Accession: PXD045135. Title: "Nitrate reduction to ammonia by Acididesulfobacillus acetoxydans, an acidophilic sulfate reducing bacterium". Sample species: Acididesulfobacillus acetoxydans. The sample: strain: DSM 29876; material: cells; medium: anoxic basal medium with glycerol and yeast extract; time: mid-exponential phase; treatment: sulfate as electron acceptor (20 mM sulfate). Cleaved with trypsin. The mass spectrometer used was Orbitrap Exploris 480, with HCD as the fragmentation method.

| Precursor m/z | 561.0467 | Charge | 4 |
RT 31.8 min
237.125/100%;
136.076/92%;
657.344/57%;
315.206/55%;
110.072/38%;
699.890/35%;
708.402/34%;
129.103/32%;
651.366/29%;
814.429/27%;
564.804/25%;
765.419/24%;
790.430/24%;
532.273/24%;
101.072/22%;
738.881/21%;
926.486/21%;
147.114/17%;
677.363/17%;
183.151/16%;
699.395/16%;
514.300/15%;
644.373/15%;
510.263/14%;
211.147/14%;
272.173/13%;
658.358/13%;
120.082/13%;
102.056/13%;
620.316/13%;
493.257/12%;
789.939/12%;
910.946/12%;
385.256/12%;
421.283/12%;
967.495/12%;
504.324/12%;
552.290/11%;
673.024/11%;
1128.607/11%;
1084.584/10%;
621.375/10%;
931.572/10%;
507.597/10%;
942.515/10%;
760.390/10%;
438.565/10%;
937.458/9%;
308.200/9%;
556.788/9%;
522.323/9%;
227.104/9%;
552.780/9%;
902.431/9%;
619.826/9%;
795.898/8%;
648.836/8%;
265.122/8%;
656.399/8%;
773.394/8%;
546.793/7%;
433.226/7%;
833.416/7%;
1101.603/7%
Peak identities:
  101.072 immonium Q
  102.056 immonium E
  110.072 immonium H
  136.076 immonium Y
  183.151 int. PI-CO
  211.147 int. PI
  272.173 y2
  308.200 b3
  385.256 y3
  421.283 b4
  438.565 y10^3
  504.324 b5-H2O
  514.300 y4
  522.323 b5
  556.788 prec-NH3^4
  564.804 y8^2
  619.826 y9-H2O^2
  620.316 y9-NH3^2
  648.836 y10-NH3^2
  651.366 b6
  657.344 y10^2
  738.881 y11^2
  765.419 b7
  795.898 b13^2
  814.429 y6
  902.431 y14-NH3^2
  910.946 y14^2
  942.515 y7
  967.495 y15^2
  1128.607 y8
Possible peptides:
#1 PPIITENYGQWKYHEIPR	99%
Modified residues: none
Chemical formula: C105H153N27O28
Theoretical neutral mass: 2240.1378 Da
Error: +8.8 ppm
From protein: Sulfite reductase (NADPH) (DEACI_0669, A0A8S0X3E4)
Taxon: Acididesulfobacillus acetoxydans
Peptide ends: one end was not made by the enzyme
Residues whose order the peaks leave open: P1-I3, G9-Q10, P17-R18